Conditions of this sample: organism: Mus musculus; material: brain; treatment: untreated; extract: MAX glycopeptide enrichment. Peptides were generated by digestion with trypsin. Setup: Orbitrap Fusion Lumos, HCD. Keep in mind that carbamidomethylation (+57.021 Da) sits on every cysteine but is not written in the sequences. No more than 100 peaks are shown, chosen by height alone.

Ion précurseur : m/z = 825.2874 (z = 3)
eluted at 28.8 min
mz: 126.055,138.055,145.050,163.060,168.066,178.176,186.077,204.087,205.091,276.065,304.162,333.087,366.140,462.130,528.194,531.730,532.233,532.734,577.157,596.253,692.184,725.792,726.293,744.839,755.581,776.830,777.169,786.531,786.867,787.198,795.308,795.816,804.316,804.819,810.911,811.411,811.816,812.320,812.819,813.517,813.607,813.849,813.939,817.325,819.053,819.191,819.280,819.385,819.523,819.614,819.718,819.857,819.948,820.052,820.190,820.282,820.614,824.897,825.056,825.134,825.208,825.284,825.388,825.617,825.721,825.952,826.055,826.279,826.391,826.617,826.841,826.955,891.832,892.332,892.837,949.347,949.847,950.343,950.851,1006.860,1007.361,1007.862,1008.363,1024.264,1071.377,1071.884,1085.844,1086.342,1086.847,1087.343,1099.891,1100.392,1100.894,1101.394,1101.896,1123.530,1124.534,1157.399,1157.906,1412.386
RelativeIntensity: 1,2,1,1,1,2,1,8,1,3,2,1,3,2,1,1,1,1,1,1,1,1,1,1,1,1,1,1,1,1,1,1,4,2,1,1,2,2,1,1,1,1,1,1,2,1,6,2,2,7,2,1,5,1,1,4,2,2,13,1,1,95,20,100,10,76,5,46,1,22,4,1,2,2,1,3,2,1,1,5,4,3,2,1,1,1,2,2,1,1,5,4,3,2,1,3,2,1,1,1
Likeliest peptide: CDGEDDCGDGSDEPKEECDER
Match probability: 99%
Mods: only the fixed ones | Elemental formula: C90H136N28O48S3 | Calculated mass: 2472.8224 Da | Mass error: +7.3 ppm | Matched intensity: 63% | Bond coverage: 11 of 20 | Observed mass: 2472.840 Da | Order not fixed by the main ion series: G8-D9, G10-D12, P14-D19, E20-R21
Fragment matches: 276.065 -> b2, 304.162 -> y2, 333.087 -> b3, 462.130 -> b4, 531.730 -> y8 2+, 532.233 -> y8 2+ 13C, 532.734 -> y8 2+ 13C2, 577.157 -> b5, 596.253 -> y9 2+, 692.184 -> b6, 725.792 -> y12 2+, 726.293 -> y12 2+ 13C, 811.816 -> y14 2+, 812.320 -> y14 2+ 13C, 812.819 -> y14 2+ 13C2, 825.284 -> precursor 3+, 825.617 -> precursor 3+ 13C, 825.952 -> precursor 3+ 13C2, 891.832 -> y15 2+, 892.332 -> y15 2+ 13C, 892.837 -> y15 2+ 13C2, 949.347 -> y16 2+, 949.847 -> y16 2+ 13C, 950.343 -> y16 2+ 13C2, 950.851 -> y16 2+ 13C3, 1006.860 -> y17 2+, 1007.361 -> y17 2+ 13C, 1007.862 -> y17 2+ 13C2, 1008.363 -> y17 2+ 13C3, 1024.264 -> b9, 1071.377 -> y18 2+, 1071.884 -> y18 2+ 13C, 1085.844 -> b19 2+, 1086.342 -> b19 2+ 13C, 1086.847 -> b19 2+ 13C2, 1087.343 -> b19 2+ 13C3, 1099.891 -> y19 2+, 1100.392 -> y19 2+ 13C, 1100.894 -> y19 2+ 13C2, 1101.394 -> y19 2+ 13C3, 1157.399 -> y20 2+, 1157.906 -> y20 2+ 13C, 1412.386 -> b13